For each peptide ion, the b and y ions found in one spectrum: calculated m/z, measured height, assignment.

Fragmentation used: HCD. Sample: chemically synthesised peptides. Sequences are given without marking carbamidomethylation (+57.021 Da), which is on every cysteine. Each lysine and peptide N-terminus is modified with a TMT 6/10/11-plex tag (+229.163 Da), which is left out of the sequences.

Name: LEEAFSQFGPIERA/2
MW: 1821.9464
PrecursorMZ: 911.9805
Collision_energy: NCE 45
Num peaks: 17
246.156 42 y2
343.254 74 b1
375.199 10 y3
472.297 70 b2
585.336 12 y5
601.339 100 b3
642.357 14 y6
672.377 97 b4
789.425 14 y7
819.445 41 b5
906.477 24 b6
917.484 5 y8
1004.516 7 y9
1034.536 14 b7
1151.584 11 y10
1222.621 7 y11
1238.625 9 b9

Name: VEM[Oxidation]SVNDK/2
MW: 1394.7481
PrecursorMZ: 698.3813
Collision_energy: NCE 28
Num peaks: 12
329.239 44 b1
376.276 100 y1
458.281 41 b2
491.303 12 y2
605.346 26 y3
692.349 5 b4
704.414 18 y4
791.446 24 y5
905.460 3 b6
938.481 5 y6
1020.487 17 b7
1067.524 8 y7

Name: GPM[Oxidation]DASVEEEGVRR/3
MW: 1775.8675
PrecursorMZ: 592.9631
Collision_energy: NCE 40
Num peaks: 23
166.114 2 y2^2+
175.119 69 y1
244.159 42 y4^2+
287.192 26 b1
308.680 33 y5^2+
373.201 30 y6^2+
384.244 2 b2
437.723 11 y7^2+
487.257 9 y8^2+
530.773 9 y9^2+
531.280 11 b3
566.291 100 y10^2+
616.353 11 y5
623.805 10 y11^2+
646.307 28 b4
717.344 9 b5
745.395 10 y6
804.376 13 b6
874.438 11 y7
903.444 2 b7
973.506 3 y8
1060.538 3 y9
1131.575 3 y10

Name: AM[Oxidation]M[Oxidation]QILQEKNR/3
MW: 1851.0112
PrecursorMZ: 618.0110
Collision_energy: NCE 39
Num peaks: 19
175.119 100 y1
289.162 15 y2
301.207 66 b1
323.714 68 y3^2+
388.235 15 y4^2+
448.243 23 b2
452.264 19 y5^2+
508.806 32 y6^2+
565.348 23 y7^2+
629.377 55 y8^2+
646.420 15 y3
702.895 6 y9^2+
723.337 15 b4
775.462 57 y4
836.421 4 b5
903.521 21 y5
1016.605 23 y6
1129.689 6 y7
1257.748 2 y8

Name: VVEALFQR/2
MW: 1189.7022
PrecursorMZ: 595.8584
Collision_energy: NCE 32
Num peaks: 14
175.119 48 y1
303.178 2 y2
329.239 27 b1
428.307 12 b2
450.246 3 y3
557.350 25 b3
563.330 4 y4
628.387 41 b4
634.367 23 y5
741.471 100 b5
763.410 17 y6
862.478 53 y7
888.539 38 b6
1016.598 22 b7

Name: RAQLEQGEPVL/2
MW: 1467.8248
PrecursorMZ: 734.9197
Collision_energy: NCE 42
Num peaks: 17
132.102 5 y1
231.170 32 y2
328.223 31 y3
386.271 25 b1
414.250 57 b5^2+
457.308 9 b2
478.280 58 b6^2+
506.790 75 b7^2+
571.312 100 b8^2+
585.367 17 b3
619.838 46 b9^2+
669.372 3 b10^2+
698.451 9 b4
827.494 44 b5
955.552 16 b6
1012.574 25 b7
1141.616 45 b8